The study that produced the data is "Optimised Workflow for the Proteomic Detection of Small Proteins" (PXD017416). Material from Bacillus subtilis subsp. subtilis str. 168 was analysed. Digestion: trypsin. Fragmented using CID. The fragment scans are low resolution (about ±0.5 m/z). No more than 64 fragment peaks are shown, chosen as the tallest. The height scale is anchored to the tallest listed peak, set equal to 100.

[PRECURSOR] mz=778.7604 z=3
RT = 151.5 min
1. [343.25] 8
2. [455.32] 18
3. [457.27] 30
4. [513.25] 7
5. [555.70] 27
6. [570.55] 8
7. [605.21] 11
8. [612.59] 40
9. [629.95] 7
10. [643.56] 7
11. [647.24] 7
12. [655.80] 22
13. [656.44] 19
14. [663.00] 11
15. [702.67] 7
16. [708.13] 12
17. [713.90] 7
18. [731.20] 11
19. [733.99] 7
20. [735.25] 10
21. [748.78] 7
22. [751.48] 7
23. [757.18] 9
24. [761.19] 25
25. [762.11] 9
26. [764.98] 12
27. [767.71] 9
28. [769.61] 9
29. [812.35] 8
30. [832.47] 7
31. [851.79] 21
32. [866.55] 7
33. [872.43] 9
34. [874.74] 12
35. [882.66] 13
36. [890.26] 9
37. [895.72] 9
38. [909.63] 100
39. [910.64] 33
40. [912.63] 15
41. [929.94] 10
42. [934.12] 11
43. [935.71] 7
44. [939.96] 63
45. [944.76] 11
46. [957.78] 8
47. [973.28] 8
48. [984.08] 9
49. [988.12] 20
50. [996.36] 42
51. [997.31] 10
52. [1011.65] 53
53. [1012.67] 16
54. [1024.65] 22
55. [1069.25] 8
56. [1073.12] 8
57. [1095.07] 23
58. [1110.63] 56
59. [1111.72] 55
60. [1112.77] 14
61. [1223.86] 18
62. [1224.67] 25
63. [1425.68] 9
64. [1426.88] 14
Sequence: unidentified